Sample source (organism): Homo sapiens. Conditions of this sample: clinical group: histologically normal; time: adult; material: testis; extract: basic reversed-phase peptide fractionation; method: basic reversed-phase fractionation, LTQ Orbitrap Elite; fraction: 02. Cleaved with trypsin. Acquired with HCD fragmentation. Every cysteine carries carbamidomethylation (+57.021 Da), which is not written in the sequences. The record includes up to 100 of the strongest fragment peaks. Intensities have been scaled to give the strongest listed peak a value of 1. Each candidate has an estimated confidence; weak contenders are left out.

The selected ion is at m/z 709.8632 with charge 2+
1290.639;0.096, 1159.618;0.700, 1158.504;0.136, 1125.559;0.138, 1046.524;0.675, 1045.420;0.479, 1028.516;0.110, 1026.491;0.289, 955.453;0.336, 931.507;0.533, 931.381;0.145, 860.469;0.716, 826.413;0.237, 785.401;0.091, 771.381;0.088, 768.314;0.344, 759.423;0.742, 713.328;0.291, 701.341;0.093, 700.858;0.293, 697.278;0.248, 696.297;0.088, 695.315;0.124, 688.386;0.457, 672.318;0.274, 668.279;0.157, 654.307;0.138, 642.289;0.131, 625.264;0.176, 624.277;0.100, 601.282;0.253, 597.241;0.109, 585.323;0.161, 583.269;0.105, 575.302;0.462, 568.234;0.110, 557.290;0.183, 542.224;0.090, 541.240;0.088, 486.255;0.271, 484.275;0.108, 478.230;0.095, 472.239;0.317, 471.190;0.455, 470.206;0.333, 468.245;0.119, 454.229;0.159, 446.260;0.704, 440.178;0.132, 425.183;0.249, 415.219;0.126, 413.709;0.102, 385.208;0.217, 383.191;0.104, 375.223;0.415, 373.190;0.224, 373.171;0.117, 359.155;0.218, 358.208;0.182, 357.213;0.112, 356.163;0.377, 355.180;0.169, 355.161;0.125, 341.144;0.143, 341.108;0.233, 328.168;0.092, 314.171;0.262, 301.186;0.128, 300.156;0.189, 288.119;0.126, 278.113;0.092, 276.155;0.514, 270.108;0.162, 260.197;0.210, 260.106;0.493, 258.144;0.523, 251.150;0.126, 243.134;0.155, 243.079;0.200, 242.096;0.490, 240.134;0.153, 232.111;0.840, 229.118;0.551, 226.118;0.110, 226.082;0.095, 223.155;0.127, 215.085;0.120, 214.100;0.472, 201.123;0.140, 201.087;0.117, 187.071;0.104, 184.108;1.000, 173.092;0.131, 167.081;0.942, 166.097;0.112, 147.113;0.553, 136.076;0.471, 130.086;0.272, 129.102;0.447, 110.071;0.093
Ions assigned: 129.10 y1-H2O, 130.09 y1-NH3, 147.11 y1, 173.09 AT internal, 187.07 DA internal, 201.09 EA internal, 201.12 LD-CO internal, 229.12 LD internal, 232.11 a2, 242.10 b2-H2O, 243.08 b2-NH3, 243.13 LE internal, 258.14 y2-H2O, 260.11 b2, 270.11 DAT-H2O internal, 276.16 y2, 288.12 DAT internal, 300.16 LDA internal, 314.17 ALE internal, 355.18 b3-H2O, 356.16 b3-NH3, 357.21 y3-H2O, 359.16 DATA internal, 373.19 b3, 375.22 y3, 385.21 ALEA internal, 415.22 TALE internal, 446.26 y4, 470.21 b4-H2O, 471.19 b4-NH3, 541.24 b5-H2O, 542.22 b5-NH3, 557.29 y5-H2O, 575.30 y5, 642.29 b6-H2O, 688.39 y6, 700.86 precursor-H2O²⁺, 713.33 b7-H2O, 759.42 y7, 826.41 b8-H2O, 860.47 y8, 931.51 y9, 955.45 b9-H2O, 1026.49 b10-H2O, 1028.52 y10-H2O, 1125.56 b11-H2O, 1159.62 y11
Best candidate: QMLDATALEAVEK (near certain, 99%)
Modified residues: none
Chemical formula: C60H103N15O22S
Precursor error: -0.3 ppm
Intensity explained: 58%